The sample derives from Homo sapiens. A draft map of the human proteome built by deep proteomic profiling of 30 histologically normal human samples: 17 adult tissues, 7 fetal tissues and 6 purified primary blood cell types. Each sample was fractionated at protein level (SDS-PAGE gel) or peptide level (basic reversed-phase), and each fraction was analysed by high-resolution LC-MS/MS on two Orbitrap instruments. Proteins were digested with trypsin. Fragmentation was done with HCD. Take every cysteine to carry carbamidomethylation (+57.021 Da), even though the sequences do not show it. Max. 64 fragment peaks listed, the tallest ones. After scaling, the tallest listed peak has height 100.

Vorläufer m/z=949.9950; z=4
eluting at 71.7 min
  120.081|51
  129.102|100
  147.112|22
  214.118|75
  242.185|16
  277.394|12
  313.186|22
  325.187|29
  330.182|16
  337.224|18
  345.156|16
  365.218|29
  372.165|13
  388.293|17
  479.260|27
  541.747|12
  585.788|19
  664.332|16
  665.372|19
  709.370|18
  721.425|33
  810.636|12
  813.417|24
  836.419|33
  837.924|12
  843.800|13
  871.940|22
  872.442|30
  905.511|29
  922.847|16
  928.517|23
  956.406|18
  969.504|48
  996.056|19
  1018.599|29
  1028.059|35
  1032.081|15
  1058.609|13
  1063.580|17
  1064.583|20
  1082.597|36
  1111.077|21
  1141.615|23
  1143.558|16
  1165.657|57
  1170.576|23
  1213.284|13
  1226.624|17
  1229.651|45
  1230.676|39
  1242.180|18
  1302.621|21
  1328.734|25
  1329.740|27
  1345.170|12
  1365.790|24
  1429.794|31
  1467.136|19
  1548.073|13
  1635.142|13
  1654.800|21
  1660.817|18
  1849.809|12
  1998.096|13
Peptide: VNVKNEEIDEMIKEAPGPINFTVFLTM[+15.9949]FGEKLK
How sure: 0.90
Alternatives: none in contention
PTMs: oxidation on M27
Theoretical neutral mass: 3795.9467 Da
Error: +1.1 ppm
Intensity explained: 66%
From protein: Myosin regulatory light chain 2, ventricular/cardiac muscle isoform (MYL2, P10916)
Precursor neutral mass: 3795.951 Da
Residues whose order the peaks leave open: V1-N2, K4-E7, I8-E10, M11-E14, P16-N20, T26-M27, F28-E30, K31-L32
Fragment ions: 147.112 y1 +K, 388.293 y3 +KL, 721.425 y6 +FGE, 969.504 y8 +TM[+15.9949], 1082.597 y9 +L, 1229.651 y10 +F, 1328.734 y11 +V, 1429.794 y12 +T, 1028.059 y18(2+), 1063.580 y19(2+) +A, 709.370 y19(3+), 214.118 b2 +VN, 313.186 b3 +V, 813.417 b7, 1170.576 b10 +IDE, 585.788 b10(2+), 836.419 b14(2+), 871.940 b15(2+) +A, 1111.077 b20(2+), 129.102 y1-H2O, 242.185 y2-H2O, 905.511 y8-CH4SO, 1018.599 y9-CH4SO, 1064.583 y9-H2O, 1365.790 y12-CH4SO, 996.056 y18-CH4SO(2+), 1654.800 b14-NH3, 1226.624 b22-NH3(2+), 325.187 int. PIN, 365.218 int. PGPI, 479.260 int. PGPIN, 120.081 immonium F, 872.442 b15(2+) iso1, 1329.740 y11 iso1